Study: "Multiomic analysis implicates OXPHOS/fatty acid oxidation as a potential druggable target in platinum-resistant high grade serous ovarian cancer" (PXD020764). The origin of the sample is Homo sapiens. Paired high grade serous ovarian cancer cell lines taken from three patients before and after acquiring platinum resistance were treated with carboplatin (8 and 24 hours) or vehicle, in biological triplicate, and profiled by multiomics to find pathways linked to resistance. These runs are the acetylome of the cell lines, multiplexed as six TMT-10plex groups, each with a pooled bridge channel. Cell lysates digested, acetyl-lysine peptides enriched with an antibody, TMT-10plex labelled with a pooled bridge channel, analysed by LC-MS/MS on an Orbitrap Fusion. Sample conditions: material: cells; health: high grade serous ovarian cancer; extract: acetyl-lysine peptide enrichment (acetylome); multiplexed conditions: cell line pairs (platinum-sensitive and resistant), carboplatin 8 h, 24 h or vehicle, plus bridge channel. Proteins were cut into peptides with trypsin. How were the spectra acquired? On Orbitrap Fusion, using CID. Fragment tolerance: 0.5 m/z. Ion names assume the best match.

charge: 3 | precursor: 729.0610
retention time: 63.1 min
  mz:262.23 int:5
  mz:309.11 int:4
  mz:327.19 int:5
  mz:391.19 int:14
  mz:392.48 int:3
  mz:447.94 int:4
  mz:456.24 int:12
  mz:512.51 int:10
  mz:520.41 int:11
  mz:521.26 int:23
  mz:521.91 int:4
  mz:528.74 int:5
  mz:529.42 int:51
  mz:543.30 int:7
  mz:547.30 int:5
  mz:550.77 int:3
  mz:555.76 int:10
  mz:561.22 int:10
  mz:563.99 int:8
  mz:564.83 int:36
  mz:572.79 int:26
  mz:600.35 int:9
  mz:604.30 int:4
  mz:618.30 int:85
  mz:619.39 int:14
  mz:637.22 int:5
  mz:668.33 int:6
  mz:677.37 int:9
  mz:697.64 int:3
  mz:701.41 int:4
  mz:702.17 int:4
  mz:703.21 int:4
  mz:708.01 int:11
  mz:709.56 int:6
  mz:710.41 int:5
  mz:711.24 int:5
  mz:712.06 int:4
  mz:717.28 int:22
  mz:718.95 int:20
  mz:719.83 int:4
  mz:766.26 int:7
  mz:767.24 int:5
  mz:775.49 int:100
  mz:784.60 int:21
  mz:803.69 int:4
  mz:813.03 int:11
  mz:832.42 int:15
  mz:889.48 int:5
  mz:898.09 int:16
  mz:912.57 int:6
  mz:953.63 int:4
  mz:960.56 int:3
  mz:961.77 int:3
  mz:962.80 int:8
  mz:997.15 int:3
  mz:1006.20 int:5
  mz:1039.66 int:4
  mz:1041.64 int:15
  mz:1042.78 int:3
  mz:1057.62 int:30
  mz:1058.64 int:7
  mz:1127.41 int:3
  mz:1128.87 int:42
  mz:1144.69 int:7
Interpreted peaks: b13-H2O++ 775.49, y5 618.30, y9++ or y14+++ 529.42, b9 1128.87, b9++ 564.83, y9 1057.62, y10++ 572.79, b8++ or y9-NH3++ 521.26, b13++ or b6 784.60, b12-H2O++ 718.95, b15++ 898.09, y7 832.42, b8 1041.64, y3 391.19, y5 isotope 619.39, b2 456.24, y9-H2O++ 520.41, b14++ or y15-H2O++ 813.03, b9-H2O++ 555.76, y4 561.22, b4 600.35, b11++ 677.37, y10-H2O++ 563.99, b16++ 962.80, y10 1144.69, y9 isotope 1058.64, b7 912.57, y2 262.23, b17++ 1006.20, y11++ 637.22, y12++ 701.41, y8 960.56, b8 isotope 1042.78
Likeliest peptide: [+229.1629]-LLSGPSQESPQTLGK[+42.0106]ESR (confidence 99%)
Mods: a TMT 6/10/11-plex tag on the N-terminus and acetylation on K15
Chemical formula: C90[13C]4H158N25[15N]O33
Calculated monoisotopic mass: 2184.1589 Da
Precursor mass error: +1.0 ppm
Matched intensity: 79%
Taxon: Homo sapiens
Precursor neutral mass: 2184.161 Da
Stretches of unproven order: L1-L2, S3-G4, P5-S6, T12-L13